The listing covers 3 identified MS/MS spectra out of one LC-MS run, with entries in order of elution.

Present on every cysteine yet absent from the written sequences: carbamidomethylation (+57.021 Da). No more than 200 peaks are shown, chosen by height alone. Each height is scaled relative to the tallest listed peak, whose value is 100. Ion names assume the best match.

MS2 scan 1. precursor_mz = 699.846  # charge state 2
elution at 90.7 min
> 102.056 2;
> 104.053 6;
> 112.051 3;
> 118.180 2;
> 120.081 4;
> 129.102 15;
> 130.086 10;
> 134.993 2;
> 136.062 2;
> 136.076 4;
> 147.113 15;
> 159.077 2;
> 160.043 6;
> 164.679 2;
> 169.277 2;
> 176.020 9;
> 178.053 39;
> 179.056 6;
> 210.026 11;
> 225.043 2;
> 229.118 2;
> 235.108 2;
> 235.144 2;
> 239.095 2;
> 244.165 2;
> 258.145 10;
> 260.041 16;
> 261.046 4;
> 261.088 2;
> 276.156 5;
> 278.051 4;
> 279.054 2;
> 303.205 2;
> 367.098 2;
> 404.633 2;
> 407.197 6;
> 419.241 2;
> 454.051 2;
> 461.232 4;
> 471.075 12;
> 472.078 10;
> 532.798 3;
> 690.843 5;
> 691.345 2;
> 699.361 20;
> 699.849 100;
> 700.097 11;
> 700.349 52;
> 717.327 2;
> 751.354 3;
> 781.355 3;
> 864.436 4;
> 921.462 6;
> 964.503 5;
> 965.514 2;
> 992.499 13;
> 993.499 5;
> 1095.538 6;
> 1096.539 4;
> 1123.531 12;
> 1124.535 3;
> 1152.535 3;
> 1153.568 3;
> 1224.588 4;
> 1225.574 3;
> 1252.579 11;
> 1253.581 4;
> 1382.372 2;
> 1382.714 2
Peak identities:
147.113,y(1) +K
276.156,y(2) +E
407.197,y(3) +M
419.241,b(3) +VYR
751.354,b(7)
864.436,b(8) +L
921.462,b(9) +G
461.232,b(9)^2
992.499,b(10) +A
1123.531,b(11) +M
1252.579,b(12) +E
129.102,y(1)-H2O
130.086,y(1)-NH3
258.145,y(2)-H2O
235.144,a(2)
964.503,a(10)
1095.538,a(11)
1224.588,a(12)
690.843,parent-H2O^2
699.849,parent^2
102.056,imm E
104.053,imm M
136.076,imm Y
691.345,parent-H2O^2 iso1
700.349,parent^2 iso1
965.514,a(10) iso1
993.499,b(10) iso1
1096.539,a(11) iso1
1124.535,b(11) iso1
1253.581,b(12) iso1
Sequence: VYRGMGSLGAMEK (99%)
Modifications: none
Matched intensity: 60%
From protein: Inosine-5'-monophosphate dehydrogenase (guaB, P65169)
Neutral mass: 1397.677 Da

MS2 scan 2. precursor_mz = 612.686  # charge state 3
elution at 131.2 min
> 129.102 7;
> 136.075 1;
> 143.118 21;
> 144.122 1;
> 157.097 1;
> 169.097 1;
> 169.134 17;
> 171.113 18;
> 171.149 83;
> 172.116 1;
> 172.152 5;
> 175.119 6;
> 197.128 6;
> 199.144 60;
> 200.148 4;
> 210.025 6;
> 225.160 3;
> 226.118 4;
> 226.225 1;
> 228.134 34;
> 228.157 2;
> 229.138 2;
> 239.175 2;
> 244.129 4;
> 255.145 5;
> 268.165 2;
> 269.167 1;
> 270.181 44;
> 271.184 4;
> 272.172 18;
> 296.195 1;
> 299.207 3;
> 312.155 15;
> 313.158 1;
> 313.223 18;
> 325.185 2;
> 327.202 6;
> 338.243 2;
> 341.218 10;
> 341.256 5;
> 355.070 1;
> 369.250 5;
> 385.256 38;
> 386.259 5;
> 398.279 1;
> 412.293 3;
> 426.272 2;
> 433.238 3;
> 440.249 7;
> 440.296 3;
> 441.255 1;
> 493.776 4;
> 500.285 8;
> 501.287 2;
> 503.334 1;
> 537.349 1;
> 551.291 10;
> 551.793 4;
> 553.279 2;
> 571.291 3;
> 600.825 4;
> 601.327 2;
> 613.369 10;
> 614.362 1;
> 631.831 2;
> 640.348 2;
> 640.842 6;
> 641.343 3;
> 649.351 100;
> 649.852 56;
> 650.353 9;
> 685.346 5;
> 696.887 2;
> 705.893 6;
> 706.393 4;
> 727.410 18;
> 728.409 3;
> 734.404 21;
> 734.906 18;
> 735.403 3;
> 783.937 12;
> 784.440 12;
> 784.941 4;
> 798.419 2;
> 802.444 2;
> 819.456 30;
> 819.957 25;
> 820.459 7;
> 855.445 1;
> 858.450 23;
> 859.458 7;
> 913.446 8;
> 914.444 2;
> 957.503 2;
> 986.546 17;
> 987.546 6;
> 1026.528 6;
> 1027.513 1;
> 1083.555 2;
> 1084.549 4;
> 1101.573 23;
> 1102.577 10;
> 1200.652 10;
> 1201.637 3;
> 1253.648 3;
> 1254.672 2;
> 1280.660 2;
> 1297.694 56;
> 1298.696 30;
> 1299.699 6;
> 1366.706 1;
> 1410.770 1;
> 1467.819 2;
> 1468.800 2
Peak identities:
175.119,y(1) +R
272.172,y(2) +P
385.256,y(3) +I
500.285,y(4) +D
727.410,y(6) +NL
858.450,y(7) +M
986.546,y(8) +K
493.776,y(8)^2
1101.573,y(9) +D
551.291,y(9)^2
1200.652,y(10) +V
600.825,y(10)^2
1297.694,y(11) +P
649.351,y(11)^2
1410.770,y(12) +L
705.893,y(12)^2
734.404,y(13)^2 +G
783.937,y(14)^2 +V
819.456,y(15)^2 +A
199.144,b(2) +VV
270.181,b(3) +A
369.250,b(4) +V
426.272,b(5) +G
255.145,y(2)-NH3
1083.555,y(9)-H2O
1084.549,y(9)-NH3
1280.660,y(11)-NH3
640.348,y(11)-H2O^2
640.842,y(11)-NH3^2
696.887,y(12)-H2O^2
171.149,a(2)
341.256,a(4)
398.279,a(5)
129.102,VG-CO internal
143.118,VA-CO internal
157.097,VG internal
169.134,PV-CO internal
171.113,VA internal
197.128,PV internal
228.134,NL internal
244.129,DK internal
268.165,GLP internal
312.155,PVD internal
327.202,VAVG internal
341.218,AVGL internal
440.249,PVDK internal
571.291,PVDKM internal
144.122,VA-CO internal iso1
172.116,VA internal iso1
172.152,a(2) iso1
200.148,b(2) iso1
229.138,NL internal iso1
271.184,b(3) iso1
313.158,PVD internal iso1
386.259,y(3) iso1
441.255,PVDK internal iso1
501.287,y(4) iso1
551.793,y(9)^2 iso1
601.327,y(10)^2 iso1
641.343,y(11)-NH3^2 iso1
649.852,y(11)^2 iso1
650.353,y(11)^2 iso2
706.393,y(12)^2 iso1
728.409,y(6) iso1
734.906,y(13)^2 iso1
735.403,y(13)^2 iso2
784.440,y(14)^2 iso1
784.941,y(14)^2 iso2
819.957,y(15)^2 iso1
820.459,y(15)^2 iso2
859.458,y(7) iso1
987.546,y(8) iso1
1102.577,y(9) iso1
1298.696,y(11) iso1
1299.699,y(11) iso2
Sequence: VVAVGLPVDKMNLDIPR (99%)
Modifications: none
Matched intensity: 90%
From protein: Alcohol dehydrogenase (adh, Q99W07)
Neutral mass: 1835.036 Da

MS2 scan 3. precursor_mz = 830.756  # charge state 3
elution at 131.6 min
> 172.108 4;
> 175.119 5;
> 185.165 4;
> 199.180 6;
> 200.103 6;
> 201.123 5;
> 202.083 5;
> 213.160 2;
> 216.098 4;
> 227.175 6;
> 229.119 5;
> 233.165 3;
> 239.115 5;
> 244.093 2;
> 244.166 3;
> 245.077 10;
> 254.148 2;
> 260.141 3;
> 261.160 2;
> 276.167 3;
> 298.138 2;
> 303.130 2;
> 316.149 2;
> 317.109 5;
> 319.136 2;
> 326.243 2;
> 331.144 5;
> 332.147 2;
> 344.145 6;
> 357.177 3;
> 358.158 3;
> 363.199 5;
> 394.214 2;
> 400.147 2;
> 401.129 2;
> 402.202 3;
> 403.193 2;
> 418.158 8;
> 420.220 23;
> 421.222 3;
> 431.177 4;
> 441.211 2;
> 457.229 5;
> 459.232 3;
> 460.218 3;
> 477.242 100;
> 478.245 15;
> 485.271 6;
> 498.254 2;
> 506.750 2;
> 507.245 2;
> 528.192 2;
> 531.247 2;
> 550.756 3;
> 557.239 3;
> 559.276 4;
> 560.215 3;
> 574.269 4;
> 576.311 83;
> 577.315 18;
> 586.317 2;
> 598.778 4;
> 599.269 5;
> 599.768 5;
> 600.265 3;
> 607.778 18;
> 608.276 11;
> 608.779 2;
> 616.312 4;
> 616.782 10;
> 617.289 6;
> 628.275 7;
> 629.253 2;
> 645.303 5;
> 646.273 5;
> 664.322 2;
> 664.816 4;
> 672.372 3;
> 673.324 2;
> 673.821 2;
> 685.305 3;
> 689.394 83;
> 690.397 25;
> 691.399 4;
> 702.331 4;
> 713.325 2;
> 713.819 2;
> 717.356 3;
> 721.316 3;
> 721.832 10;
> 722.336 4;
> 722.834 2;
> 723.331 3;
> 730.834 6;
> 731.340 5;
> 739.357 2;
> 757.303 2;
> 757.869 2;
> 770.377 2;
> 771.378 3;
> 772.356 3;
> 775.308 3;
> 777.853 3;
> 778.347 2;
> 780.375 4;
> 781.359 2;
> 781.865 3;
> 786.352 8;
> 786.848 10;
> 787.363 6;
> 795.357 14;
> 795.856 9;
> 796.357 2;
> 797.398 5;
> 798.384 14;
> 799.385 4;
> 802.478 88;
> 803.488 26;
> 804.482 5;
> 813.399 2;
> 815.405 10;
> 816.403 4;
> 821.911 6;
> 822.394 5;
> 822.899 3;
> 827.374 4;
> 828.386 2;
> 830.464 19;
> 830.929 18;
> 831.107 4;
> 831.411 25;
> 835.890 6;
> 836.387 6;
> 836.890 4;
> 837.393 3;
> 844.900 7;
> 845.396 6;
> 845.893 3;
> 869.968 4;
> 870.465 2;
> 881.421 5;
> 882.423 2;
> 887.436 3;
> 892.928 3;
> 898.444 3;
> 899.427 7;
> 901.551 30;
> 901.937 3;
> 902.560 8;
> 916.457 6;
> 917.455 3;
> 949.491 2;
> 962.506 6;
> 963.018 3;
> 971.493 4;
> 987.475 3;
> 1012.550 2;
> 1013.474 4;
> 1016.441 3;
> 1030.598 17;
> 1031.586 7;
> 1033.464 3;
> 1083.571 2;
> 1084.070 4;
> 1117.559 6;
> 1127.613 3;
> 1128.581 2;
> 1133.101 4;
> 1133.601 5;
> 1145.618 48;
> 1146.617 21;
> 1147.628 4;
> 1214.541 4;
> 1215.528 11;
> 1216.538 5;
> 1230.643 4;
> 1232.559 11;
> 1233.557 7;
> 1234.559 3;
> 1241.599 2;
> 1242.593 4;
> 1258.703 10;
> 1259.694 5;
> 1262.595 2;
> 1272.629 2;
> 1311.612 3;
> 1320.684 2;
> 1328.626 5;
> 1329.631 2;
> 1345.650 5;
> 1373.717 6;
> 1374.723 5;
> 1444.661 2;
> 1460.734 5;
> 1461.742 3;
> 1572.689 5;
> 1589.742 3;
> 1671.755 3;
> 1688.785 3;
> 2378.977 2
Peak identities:
175.119,y(1) +R
276.167,y(2) +T
363.199,y(3) +S
420.220,y(4) +G
477.242,y(5) +G
576.311,y(6) +V
689.394,y(7) +L
802.478,y(8) +I
901.551,y(9) +V
1030.598,y(10) +E
1145.618,y(11) +D
1258.703,y(12) +I
1373.717,y(13) +D
200.103,b(2) +QA
331.144,b(3) +M
574.269,b(5) +KD
645.303,b(6) +A
702.331,b(7) +G
815.405,b(8) +L
916.457,b(9) +T
559.276,b(11)^2 +NS
1232.559,b(12) +D
616.782,b(12)^2
1345.650,b(13) +I
673.324,b(13)^2
730.834,b(14)^2 +D
795.357,b(15)^2 +E
1688.785,b(16) +V
844.900,b(16)^2
403.193,y(4)-NH3
460.218,y(5)-NH3
672.372,y(7)-NH3
1127.613,y(11)-H2O
1128.581,y(11)-NH3
557.239,b(5)-NH3
628.275,b(6)-NH3
685.305,b(7)-NH3
797.398,b(8)-H2O
798.384,b(8)-NH3
898.444,b(9)-H2O
899.427,b(9)-NH3
1013.474,b(10)-NH3
506.750,b(10)-H2O^2
507.245,b(10)-NH3^2
550.756,b(11)-NH3^2
1214.541,b(12)-H2O
1215.528,b(12)-NH3
607.778,b(12)-H2O^2
1328.626,b(13)-NH3
664.322,b(13)-H2O^2
664.816,b(13)-NH3^2
721.832,b(14)-H2O^2
1572.689,b(15)-NH3
786.352,b(15)-H2O^2
786.848,b(15)-NH3^2
1671.755,b(16)-NH3
835.890,b(16)-H2O^2
836.387,b(16)-NH3^2
892.928,b(17)-NH3^2
172.108,a(2)
185.165,VI-CO internal
199.180,IL-CO internal
201.123,DI-CO internal
202.083,NS internal
213.160,VI internal
216.098,TN internal
227.175,IL internal
229.119,DI internal
244.093,DAG internal
245.077,DE internal
260.141,MK internal
298.138,SDI-H2O internal
303.130,TNS internal
316.149,SDI internal
317.109,NSD internal
326.243,VIL internal
344.145,DID internal
357.177,DAGL internal
418.158,TNSD internal
431.177,SDID internal
457.229,IDEV internal
332.147,b(3) iso1
421.222,y(4) iso1
478.245,y(5) iso1
577.315,y(6) iso1
608.276,b(12)-H2O^2 iso1
608.779,b(12)-H2O^2 iso2
617.289,b(12)^2 iso1
673.821,b(13)^2 iso1
690.397,y(7) iso1
691.399,y(7) iso2
722.336,b(14)-H2O^2 iso1
722.834,b(14)-H2O^2 iso2
723.331,b(14)-H2O^2 iso3
731.340,b(14)^2 iso1
795.856,b(15)^2 iso1
796.357,b(15)^2 iso2
799.385,b(8)-NH3 iso1
803.488,y(8) iso1
816.403,b(8) iso1
836.890,b(16)-NH3^2 iso1
837.393,b(16)-NH3^2 iso2
845.396,b(16)^2 iso1
845.893,b(16)^2 iso2
902.560,y(9) iso1
917.455,b(9) iso1
1146.617,y(11) iso1
1147.628,y(11) iso2
1216.538,b(12)-NH3 iso1
1233.557,b(12) iso1
1234.559,b(12) iso2
1329.631,b(13)-NH3 iso1
1374.723,y(13) iso1
Sequence: QAMKDAGLTNSDIDEVILVGGSTR (99%)
Modifications: none
Matched intensity: 77%
Neutral mass: 2489.246 Da

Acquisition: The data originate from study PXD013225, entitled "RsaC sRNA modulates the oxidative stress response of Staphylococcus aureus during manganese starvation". The sample was prepared from Staphylococcus aureus. Experimental condition: material: cytoplasmic proteins; method: label-free nanoLC-MS/MS. Proteolysis: trypsin.